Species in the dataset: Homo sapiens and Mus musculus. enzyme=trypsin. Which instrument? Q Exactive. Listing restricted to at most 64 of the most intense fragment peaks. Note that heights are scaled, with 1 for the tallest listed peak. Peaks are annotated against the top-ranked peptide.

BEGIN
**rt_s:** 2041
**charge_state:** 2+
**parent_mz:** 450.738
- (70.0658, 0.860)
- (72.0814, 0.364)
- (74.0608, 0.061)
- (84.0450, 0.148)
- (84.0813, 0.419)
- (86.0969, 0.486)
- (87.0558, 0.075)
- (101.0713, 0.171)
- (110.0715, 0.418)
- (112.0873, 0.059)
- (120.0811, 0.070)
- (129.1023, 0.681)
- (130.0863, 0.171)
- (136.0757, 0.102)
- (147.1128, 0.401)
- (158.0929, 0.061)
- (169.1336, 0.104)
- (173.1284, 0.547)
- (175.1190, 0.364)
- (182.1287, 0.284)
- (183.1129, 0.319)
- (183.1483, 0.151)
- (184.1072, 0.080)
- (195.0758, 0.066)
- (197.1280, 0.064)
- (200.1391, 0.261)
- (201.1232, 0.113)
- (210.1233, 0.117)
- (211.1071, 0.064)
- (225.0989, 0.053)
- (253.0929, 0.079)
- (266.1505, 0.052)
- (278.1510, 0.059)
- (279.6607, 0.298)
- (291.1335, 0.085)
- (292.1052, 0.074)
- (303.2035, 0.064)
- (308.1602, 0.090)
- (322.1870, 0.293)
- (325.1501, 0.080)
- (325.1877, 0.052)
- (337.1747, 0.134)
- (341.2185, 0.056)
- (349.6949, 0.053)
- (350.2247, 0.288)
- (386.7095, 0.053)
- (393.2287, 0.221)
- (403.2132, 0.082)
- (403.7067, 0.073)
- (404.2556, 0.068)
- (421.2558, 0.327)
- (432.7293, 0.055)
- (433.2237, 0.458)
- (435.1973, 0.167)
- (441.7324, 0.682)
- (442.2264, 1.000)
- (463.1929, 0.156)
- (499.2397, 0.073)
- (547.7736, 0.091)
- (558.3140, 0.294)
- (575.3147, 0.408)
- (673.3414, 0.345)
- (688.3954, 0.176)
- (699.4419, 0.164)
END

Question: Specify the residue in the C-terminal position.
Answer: The residue is arginine (R).

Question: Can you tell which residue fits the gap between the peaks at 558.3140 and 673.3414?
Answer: Subtraction gives 115.0274, which matches the residue mass of aspartate (D) (115.0269).

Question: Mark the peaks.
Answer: y1 +R (175.12), y2 +F (322.19), y3 +V (421.26), y4 +H (558.31), y4^2 (279.66), y5 +D (673.34), y5^2 (337.17), y6^2 +V (386.71), y1-NH3 (158.09), b2-H2O (210.12), b2-NH3 (211.11), b3-H2O (325.15), b4-NH3 (463.19), a1 (101.07), a2 (200.14), precursor-H2O^2 (441.73), precursor-NH3^2 (442.23), int DH-CO (225.10), int DH (253.09), immonium V (72.08), immonium Q-NH3 (84.05), immonium H (110.07), immonium R-NH3 (112.09), immonium F (120.08)

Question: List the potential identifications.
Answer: QVDHVFR, probability 99%
Further peaks fit a co-eluting peptide: NPIGNTGVK (2+, m/z 450.25): y1 (147.11), y3 (303.20), b3 (325.19), y6 (575.31), y7 (688.40)